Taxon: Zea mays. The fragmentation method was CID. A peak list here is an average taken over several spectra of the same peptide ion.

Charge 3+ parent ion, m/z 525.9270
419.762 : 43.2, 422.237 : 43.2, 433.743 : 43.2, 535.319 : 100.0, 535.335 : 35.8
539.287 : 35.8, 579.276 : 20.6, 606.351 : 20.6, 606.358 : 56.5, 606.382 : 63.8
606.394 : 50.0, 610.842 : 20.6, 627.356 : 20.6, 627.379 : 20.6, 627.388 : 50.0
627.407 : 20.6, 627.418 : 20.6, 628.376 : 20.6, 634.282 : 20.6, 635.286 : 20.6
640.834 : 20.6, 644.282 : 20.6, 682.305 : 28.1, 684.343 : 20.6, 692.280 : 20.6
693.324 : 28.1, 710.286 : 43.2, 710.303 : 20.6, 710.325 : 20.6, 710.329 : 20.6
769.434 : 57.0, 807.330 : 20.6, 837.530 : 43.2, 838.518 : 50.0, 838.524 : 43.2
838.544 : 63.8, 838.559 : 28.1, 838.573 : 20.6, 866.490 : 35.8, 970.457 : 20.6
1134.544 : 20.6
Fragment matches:
* 422.237 = y4
* 535.319 = y5
* 606.358 = y6
* 769.434 = y7
* 866.490 = y8
* 433.743 = y8 2+
* 539.287 = y11 2+
* 710.303 = b7
* 807.330 = b8
* 640.834 = y13-NH3 2+
* 635.286 = b6-H2O
* 692.280 = b7-H2O
* 682.305 = a7
Peptide matches:
1) MFYGPGGPYALFAGK, 90%
Chemical formula: C77H106N16O18S
Theoretical neutral mass: 1574.7592 Da